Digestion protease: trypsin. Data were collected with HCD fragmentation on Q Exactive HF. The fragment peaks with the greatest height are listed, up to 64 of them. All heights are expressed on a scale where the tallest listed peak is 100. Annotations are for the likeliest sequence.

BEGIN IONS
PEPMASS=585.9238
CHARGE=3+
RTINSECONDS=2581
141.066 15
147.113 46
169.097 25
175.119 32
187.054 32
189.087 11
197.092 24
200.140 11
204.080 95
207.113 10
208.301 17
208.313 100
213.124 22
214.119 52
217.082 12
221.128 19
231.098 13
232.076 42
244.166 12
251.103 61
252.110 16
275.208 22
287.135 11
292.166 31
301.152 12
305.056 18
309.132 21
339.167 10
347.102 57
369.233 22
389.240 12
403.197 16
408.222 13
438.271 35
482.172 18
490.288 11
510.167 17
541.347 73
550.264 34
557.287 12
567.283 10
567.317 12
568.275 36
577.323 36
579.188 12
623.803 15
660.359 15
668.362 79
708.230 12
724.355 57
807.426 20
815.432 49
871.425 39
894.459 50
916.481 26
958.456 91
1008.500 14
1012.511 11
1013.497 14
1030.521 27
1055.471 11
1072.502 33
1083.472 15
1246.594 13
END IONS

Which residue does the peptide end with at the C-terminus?
Lysine, written K.

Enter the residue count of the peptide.
14 residues.

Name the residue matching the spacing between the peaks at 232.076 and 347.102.
Measured gap 115.026 versus residue mass 115.027: a match to aspartate (D).

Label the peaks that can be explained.
| m/z | ion |
|---|---|
| 147.113 | y_1 +K |
| 275.208 | y_2 +K |
| 438.271 | y_3 +Y |
| 567.317 | y_4 +E |
| 668.362 | y_5 +T |
| 815.432 | y_6 +F |
| 408.222 | y_6++ |
| 916.481 | y_7 +T |
| 1030.521 | y_8 +N |
| 1246.594 | y_10 +SE |
| 623.803 | y_10++ |
| 232.076 | b_2 +C(cam)A |
| 347.102 | b_3 +D |
| 510.167 | b_4 +Y |
| 1012.511 | y_8-H2O |
| 1013.497 | y_8-NH3 |
| 579.188 | b_5-H2O |
| 708.230 | b_6-H2O |
| 204.080 | a_2 |
| 482.172 | a_4 |

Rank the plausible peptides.
C(cam)ADYSENTFTEYKK, probability 99%

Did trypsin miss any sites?
1, located after K13.

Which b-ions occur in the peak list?
b2, b3 and b4.

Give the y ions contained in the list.
y1, y2, y3, y4, y5, y6, y7, y8 and y10.

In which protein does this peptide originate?
Vitamin D-binding protein (Gc, P21614), residues 407 to 420 (not unique: other genes encoding it, 1).